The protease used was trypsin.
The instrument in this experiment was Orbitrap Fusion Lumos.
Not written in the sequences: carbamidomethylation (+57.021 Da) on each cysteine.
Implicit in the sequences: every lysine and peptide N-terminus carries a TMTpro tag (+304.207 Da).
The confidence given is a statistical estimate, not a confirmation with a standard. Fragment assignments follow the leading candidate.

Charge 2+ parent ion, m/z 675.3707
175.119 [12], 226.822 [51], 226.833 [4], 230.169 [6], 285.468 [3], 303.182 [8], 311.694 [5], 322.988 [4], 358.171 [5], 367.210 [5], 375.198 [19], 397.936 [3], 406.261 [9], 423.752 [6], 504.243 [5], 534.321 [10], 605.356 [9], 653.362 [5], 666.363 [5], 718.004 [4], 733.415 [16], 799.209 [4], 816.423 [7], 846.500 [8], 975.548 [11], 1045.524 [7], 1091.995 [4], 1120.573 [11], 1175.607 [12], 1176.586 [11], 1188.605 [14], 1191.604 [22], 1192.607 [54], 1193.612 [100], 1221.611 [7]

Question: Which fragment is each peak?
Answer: y(1) +R = 175.119, y(3) +AE = 375.198, y(4) +E = 504.243, y(7) +AQL = 816.423, b(1) +T = 406.261, b(2) +Q = 534.321, b(3) +A = 605.356, b(4) +Q = 733.415, b(5) +L = 846.500, b(6) +E = 975.548, b(8) +AE = 1175.607, y(3)-NH3 = 358.171, p-H2O^2 = 666.363

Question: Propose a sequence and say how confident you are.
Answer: TQAQLEAER
Estimated probability: 99%

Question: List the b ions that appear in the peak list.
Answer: b1, b2, b3, b4, b5, b6 and b8.

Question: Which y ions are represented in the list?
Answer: y1, y3, y4 and y7.

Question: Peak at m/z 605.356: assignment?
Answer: m/z 605.356 is due to b(3), that is, the first 3 residues (TQA), charge 1+.